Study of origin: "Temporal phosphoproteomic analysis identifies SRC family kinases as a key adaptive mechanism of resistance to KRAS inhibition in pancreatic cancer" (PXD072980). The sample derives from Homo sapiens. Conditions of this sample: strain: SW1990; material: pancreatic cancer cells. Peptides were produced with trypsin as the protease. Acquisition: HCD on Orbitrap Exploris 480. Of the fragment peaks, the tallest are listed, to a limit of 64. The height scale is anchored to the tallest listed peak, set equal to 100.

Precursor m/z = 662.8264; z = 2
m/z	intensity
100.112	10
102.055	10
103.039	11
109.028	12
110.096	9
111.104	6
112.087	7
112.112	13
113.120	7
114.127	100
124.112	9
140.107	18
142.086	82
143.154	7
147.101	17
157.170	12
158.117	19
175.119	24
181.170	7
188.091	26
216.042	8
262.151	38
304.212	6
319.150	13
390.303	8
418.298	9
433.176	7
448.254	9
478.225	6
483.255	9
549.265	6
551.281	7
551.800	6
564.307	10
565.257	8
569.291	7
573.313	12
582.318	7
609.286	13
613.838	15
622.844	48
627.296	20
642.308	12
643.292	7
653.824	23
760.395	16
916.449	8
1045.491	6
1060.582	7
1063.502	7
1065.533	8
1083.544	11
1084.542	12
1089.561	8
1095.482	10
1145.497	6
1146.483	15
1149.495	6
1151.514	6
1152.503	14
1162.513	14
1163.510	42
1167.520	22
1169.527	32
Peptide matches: {"(tmtpro)-LY(ph)VSSESR": "99%"}
Modified residues: a TMTpro tag on the N-terminus and phosphorylation on Y2; Precursor error: -1.0 ppm; Share of listed intensity explained: 20%; Bond coverage: 5 of 7; From protein: Tyrosine-protein kinase ABL1 (ABL1, P00519); Location: 184-191; Measured neutral mass: 1323.638 Da; Residues whose order the peaks leave open: Y2-V3, S5-E6
Fragment assignments: 175.119 is y1 +R | 262.151 is y2 +S | 478.225 is y4 +SE | 565.257 is y5 +S | 418.298 is b1 +(tmtpro)-L | 760.395 is b3 +Y(ph)V | 1063.502 is b6 +SSE | 916.449 is b5-H2O | 1045.491 is b6-H2O | 390.303 is a1 | 613.838 is precursor-H3PO4++ | 653.824 is precursor-H2O++ | 102.055 is imm. E | 112.087 is imm. R-NH3 | 216.042 is imm. Y(ph)